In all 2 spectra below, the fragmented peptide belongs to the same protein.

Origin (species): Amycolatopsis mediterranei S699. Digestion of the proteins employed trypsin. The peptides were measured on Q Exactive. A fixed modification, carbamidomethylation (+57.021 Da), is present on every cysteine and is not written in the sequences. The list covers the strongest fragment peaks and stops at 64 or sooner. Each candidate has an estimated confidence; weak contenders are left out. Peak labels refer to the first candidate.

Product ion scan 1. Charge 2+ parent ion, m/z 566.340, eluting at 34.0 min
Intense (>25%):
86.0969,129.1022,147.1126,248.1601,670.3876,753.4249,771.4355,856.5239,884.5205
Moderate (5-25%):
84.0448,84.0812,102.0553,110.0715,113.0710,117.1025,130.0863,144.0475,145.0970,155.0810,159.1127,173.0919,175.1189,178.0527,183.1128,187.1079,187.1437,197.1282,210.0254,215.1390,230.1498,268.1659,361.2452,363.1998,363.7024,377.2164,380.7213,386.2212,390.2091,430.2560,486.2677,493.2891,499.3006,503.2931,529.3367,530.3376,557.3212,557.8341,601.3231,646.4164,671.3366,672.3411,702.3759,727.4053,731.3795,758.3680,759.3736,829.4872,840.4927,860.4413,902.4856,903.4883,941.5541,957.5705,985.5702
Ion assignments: 147.1126: y1 +K, 248.1601: y2 +T, 361.2452: y3 +I, 646.4164: y6 +ALT, 486.2677: b4, 670.3876: b6 +AL, 771.4355: b7 +T, 386.2212: b7 2+, 884.5205: b8 +I, 985.5702: b9 +T, 493.2891: b9 2+, 129.1022: y1-H2O, 130.0863: y1-NH3, 230.1498: y2-H2O, 856.5239: y8-H2O, 957.5705: y9-H2O, 753.4249: b7-H2O, 377.2164: b7-H2O 2+, 557.8341: precursor-NH3 2+, 187.1437: internal TL-CO, 197.1282: internal TL-H2O, 215.1390: internal TL, 84.0812: imm K-NH3, 86.0969: imm L/I
Candidate peptides: {"RTLDALTITK": 0.99}

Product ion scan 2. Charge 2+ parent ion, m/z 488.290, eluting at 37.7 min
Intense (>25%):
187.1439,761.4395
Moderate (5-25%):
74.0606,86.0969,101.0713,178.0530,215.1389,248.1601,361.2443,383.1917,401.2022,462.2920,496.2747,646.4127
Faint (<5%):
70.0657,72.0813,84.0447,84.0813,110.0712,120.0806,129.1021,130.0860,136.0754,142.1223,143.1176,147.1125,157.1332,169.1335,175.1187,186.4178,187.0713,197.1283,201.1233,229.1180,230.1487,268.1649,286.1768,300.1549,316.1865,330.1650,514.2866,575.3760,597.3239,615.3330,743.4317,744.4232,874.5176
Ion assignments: 147.1125: y1 +K, 248.1601: y2 +T, 361.2443: y3 +I, 462.2920: y4 +T, 575.3760: y5 +L, 646.4127: y6 +A, 761.4395: y7 +D, 874.5176: y8 +L, 215.1389: b2 +TL, 330.1650: b3 +D, 401.2022: b4 +A, 514.2866: b5 +L, 615.3330: b6 +T, 129.1021: y1-H2O, 130.0860: y1-NH3, 230.1487: y2-H2O, 743.4317: y7-H2O, 197.1283: b2-H2O, 383.1917: b4-H2O, 496.2747: b5-H2O, 597.3239: b6-H2O, 74.0606: a1, 187.1439: a2, 187.0713: internal DA, 201.1233: internal LD-CO, 229.1180: internal LD, 268.1649: internal ALT-H2O, 286.1768: internal ALT, 300.1549: internal LDA, 316.1865: internal TIT, 84.0813: imm K-NH3, 86.0969: imm L/I
Candidate peptides: {"TLDALTITK": 0.99}

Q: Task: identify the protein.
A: Beta-lactamase class B (RAM_31190, A0A9R0UBG7).

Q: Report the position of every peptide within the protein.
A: RTLDALTITK (20-29), TLDALTITK (21-29).

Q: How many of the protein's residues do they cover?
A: They cover 10 of 225 residues (4%).